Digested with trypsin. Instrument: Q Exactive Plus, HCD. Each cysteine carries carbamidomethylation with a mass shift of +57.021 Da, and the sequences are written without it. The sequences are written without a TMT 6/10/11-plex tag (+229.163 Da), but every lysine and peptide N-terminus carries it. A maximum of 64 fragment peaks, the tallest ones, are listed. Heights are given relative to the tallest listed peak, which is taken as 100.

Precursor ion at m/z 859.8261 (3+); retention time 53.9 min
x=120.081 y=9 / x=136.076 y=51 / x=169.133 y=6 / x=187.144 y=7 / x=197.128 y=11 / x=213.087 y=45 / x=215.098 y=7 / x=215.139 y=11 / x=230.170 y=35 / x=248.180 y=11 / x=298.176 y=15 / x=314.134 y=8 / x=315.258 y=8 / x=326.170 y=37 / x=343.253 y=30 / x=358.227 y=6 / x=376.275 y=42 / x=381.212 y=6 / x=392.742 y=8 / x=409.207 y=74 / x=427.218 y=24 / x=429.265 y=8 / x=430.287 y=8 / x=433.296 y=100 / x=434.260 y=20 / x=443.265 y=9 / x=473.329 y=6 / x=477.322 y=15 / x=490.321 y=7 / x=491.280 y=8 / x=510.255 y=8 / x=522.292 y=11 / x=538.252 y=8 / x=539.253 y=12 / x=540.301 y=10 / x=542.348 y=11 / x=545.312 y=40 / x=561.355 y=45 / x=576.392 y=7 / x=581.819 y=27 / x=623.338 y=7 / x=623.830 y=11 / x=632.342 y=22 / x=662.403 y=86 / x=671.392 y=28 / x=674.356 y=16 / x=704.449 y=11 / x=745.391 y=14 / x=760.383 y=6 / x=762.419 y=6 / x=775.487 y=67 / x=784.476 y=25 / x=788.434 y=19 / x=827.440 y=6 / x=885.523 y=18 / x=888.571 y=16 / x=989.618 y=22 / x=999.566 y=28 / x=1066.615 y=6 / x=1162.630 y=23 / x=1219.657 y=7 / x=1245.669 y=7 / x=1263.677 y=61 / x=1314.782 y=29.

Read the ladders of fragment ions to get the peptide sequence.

Precursor neutral mass is 2576.456 Da (m/z 859.8261, charge state 3+).

y ladder as read from the C-terminus, with water plus a proton (19.018) as the base:
y1 376.275: +357.257 = K(+229.16)
y2 433.296: +57.021 = G
y3 561.355: +128.059 = Q
y4 662.403: +101.048 = T
y5 775.487: +113.084 = L/I
y6 888.571: +113.084 = L/I
y7 989.618: +101.047 = T
y(n) 1314.782: +325.164 = an unassigned stretch
MH+ exceeds the last y ion by 1262.68, corresponding to an unassigned stretch

We read the b series from the N-terminus, starting from a proton (1.007):
b1 358.227: +357.220 = Q with the terminal +229.16
b2 429.265: +71.038 = A
b3 542.348: +113.083 = L/I
b4 671.392: +129.044 = E
b5 784.476: +113.084 = L/I
b6 885.523: +101.047 = T
b7 999.566: +114.043 = N
b8 1162.630: +163.064 = Y
b9 1263.677: +101.047 = T

These singly charged ions give only part of the sequence: QALELTNYT[325.164 Da]TLLTQGK. Mass does not tell L from I, so L stands for either.

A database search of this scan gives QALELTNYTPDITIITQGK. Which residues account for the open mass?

- PDI: calculated 325.164, observed 325.164
The whole peptide comes to 2576.447 Da, against 2576.456 measured.

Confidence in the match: 0.99
Peak annotations: 433.296 [y2], 662.403 [y4], 775.487 [y5], 1263.677 [b9], 136.076 [immonium Y], 561.355 [y3], 213.087 [internal-PD], 376.275 [y1], 326.170 [internal-PDI], 230.170 [tag ion], 1314.782 [y10], 671.392 [b4], 999.566 [b7], 784.476 [b5], 427.218 [internal-TPDI], 1162.630 [b8], 989.618 [y7], 885.523 [b6], 888.571 [y6], 215.139 [internal-LT], 542.348 [b3], 197.128 [internal-LT-H2O], 540.301 [internal-PDITI], 314.134 [internal-TPD], 429.265 [b2], 187.144 [internal-LT-CO], 1245.669 [b9-H2O], 358.227 [b1]